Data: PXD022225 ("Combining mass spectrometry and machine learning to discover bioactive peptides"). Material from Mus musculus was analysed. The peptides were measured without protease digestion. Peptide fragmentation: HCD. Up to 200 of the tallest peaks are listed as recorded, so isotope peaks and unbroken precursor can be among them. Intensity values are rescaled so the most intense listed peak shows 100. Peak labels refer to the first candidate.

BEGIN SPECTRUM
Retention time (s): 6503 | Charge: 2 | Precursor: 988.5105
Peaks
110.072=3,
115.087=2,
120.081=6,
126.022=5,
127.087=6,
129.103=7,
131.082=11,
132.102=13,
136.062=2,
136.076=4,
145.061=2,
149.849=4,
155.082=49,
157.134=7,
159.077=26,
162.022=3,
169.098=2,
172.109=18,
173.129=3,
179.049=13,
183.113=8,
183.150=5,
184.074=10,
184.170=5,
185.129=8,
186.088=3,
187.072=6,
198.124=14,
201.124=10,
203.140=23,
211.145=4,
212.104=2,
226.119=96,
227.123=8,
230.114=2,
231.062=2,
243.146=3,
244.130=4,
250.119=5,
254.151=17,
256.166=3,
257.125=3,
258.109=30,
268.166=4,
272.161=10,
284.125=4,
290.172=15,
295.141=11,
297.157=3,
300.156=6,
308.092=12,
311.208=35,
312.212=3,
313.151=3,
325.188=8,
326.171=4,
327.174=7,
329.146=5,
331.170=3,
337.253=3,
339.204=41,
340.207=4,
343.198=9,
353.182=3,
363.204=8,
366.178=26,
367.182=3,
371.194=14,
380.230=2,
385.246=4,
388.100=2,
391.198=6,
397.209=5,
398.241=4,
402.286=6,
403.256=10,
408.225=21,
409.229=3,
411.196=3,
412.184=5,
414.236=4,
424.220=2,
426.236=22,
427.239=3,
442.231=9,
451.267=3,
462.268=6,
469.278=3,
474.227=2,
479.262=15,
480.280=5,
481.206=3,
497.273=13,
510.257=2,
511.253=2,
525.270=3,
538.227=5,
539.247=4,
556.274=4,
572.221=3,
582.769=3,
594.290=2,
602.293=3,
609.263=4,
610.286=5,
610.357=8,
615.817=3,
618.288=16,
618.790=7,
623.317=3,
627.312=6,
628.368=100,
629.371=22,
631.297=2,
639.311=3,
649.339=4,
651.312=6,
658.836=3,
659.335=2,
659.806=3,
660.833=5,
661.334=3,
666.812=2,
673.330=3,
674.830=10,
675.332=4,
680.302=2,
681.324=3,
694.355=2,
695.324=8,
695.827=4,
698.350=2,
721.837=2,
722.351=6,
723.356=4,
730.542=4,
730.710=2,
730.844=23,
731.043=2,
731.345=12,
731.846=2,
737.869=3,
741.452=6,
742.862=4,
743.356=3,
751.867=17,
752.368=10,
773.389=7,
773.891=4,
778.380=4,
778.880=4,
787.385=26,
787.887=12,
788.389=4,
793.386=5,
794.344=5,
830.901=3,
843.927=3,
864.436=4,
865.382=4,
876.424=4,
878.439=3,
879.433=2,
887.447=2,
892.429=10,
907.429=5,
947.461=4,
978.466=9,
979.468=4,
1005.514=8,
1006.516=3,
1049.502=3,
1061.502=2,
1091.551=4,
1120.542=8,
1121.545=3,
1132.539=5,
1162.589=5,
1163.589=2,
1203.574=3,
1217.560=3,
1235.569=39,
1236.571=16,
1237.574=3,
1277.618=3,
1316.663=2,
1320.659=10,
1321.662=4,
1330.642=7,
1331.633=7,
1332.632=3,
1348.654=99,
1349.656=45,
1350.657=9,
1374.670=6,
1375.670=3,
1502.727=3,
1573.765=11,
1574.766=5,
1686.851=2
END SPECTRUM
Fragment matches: y(1) = 132.102, y(2) = 203.140, y(3) = 290.172, y(4) = 403.256, y(7) = 628.368, y(8) = 741.452, b(2) = 187.072, b(3) = 258.109, b(4) = 371.194, b(5) = 442.231, b(6) = 556.274, b(7) = 627.312, b(8) = 698.350, b(10) = 892.429, b(11) = 1005.514, b(12) = 1120.542, b(13) = 1235.569, b(13)++ = 618.288, b(14) = 1348.654, b(14)++ = 674.830, b(16) = 1502.727, b(16)++ = 751.867, b(17) = 1573.765, b(17)++ = 787.385, b(18) = 1686.851, b(18)++ = 843.927, b(19)++ = 887.447, y(2)-H2O = 185.129, y(3)-H2O = 272.161, y(4)-H2O = 385.246, y(7)-H2O = 610.357, b(4)-H2O = 353.182, b(5)-H2O = 424.220, b(6)-NH3 = 539.247, b(7)-NH3 = 610.286, b(8)-NH3 = 681.324, b(13)-H2O = 1217.560, b(14)-H2O = 1330.642, b(16)-H2O++ = 742.862, b(17)-H2O++ = 778.380, b(19)-H2O++ = 878.439, a(2) = 159.077, a(3) = 230.114, a(4) = 343.198, a(5) = 414.236, a(10) = 864.436, a(14) = 1320.659, int(PG-CO) = 127.087, int(PG) = 155.082, int(LS-CO) = 173.129, int(LS-H2O) = 183.113, int(LP-CO) = 183.150, int(AN) = 186.088, int(LS) = 201.124, int(LP) = 211.145, int(PGA) = 226.119, int(DD) = 231.062, int(ALA) = 256.166, int(ANA) = 257.125, int(LPG) = 268.166, int(DAL) = 300.156, int(DLP) = 326.171, int(LPGA) = 339.204, int(HLD) = 366.178, int(PGALS) = 426.236, int(HLDD) = 481.206, int(PGALSA) = 497.273, imm(H) = 110.072, int(PGA) isotope = 227.123, int(LPGA) isotope = 340.207, int(HLD) isotope = 367.182, int(PGALS) isotope = 427.239, b(13)++ isotope = 618.790, y(7) isotope = 629.371, b(14)++ isotope = 675.332, b(16)-H2O++ isotope = 743.356, b(16)++ isotope = 752.368, b(17)-H2O++ isotope = 778.880, b(17)++ isotope = 787.887, b(17)++ 2nd isotope = 788.389, b(11) isotope = 1006.516, b(12) isotope = 1121.545, b(13) isotope = 1236.571, b(13) 2nd isotope = 1237.574, a(14) isotope = 1321.662, b(14) isotope = 1349.656, b(14) 2nd isotope = 1350.657, b(17) isotope = 1574.766
Candidate: ADALANAAGHLDDLPGALSAL
Confidence: 99%
Modified residues: none; Monoisotopic mass: 1975.0011 Da; Error: +2.7 ppm; Bonds covered: 17 of 20; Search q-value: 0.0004; Measured neutral mass: 1975.006 Da; Order not fixed by the main ion series: A1-D2, G9-H10, P15-G16